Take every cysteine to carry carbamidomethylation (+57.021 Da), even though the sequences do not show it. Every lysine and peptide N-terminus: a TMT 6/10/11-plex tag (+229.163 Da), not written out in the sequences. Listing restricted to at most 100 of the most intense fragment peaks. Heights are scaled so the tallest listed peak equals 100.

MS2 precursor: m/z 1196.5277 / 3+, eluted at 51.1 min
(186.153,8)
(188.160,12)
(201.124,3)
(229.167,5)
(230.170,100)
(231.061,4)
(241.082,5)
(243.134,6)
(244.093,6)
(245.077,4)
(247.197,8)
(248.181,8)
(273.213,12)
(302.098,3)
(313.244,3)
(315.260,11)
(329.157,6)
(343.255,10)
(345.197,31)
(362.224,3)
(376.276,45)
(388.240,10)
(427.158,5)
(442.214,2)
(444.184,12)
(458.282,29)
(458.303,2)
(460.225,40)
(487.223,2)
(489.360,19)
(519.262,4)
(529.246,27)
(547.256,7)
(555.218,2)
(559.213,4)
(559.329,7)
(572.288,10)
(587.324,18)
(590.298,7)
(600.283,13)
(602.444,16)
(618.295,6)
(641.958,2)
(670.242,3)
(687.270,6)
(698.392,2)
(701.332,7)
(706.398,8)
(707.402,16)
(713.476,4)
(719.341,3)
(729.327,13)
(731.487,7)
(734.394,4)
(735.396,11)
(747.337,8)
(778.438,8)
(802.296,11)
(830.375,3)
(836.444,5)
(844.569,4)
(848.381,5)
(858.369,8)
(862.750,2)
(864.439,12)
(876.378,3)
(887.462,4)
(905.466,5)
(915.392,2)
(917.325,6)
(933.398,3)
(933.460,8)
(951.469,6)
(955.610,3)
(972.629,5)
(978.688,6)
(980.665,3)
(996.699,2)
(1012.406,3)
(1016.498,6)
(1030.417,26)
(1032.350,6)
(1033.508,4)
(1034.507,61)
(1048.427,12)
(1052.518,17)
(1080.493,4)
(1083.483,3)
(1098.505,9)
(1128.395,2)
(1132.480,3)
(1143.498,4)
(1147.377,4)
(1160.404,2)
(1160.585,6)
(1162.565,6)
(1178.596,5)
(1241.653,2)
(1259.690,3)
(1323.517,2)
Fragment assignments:
376.276: y1
489.360: y2
602.444: y3
731.487: y4
844.569: y5
972.629: y6
887.462: y13++
345.197: b1
460.225: b2
1128.395: b8
713.476: y4-H2O
955.610: y6-NH3
442.214: b2-H2O
529.246: b3-H3PO4
600.283: b4-H3PO4
729.327: b5-H3PO4
858.369: b6-H3PO4
915.392: b7-H3PO4
1030.417: b8-H3PO4
1143.498: b9-H3PO4
1323.517: b22-H3PO4++
302.098: int(EGD)
329.157: int(DRG)
444.184: int(DRGD)
230.170: cleaved tag
Match: DDS[Phospho]AEEGDLLDDDDNEDRGDDQLELIK
Conf.: confident
Competing matches: n/a
PTMs: phosphorylation on S3; Monoisotopic mass: 3586.5725 Da; Mass error: -3.1 ppm; Explained intensity: 43%; Bonds covered: 10 of 26; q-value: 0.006; Protein match: Heterogeneous nuclear ribonucleoproteins C1/C2 (HNRNPC, P07910); Protein's organism: Homo sapiens; Measured neutral mass: 3586.561 Da; Cleavage: one end was not made by the enzyme; Residues the ladder does not order: S3-D8, L9-D14, N15-D21

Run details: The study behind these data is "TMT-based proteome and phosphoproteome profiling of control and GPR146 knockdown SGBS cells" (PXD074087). The sample is from Homo sapiens. The study asks how the orphan receptor GPR146 shapes protein abundance and phosphorylation signalling in human SGBS preadipocytes. Control and GPR146 knockdown cells (three replicates each) were multiplexed with TMT6plex and analysed as total proteome input and as TiO2-enriched phosphopeptides, each fractionated by high-pH reversed phase. The sample: strain: SGBS; material: preadipocyte cells; extract: TiO2-enriched phosphopeptides; multiplexed conditions: control and GPR146 knockdown, 3 replicates each. Protein digestion was performed with trypsin. Fragmentation was carried out by HCD, with Orbitrap Fusion Lumos as the instrument.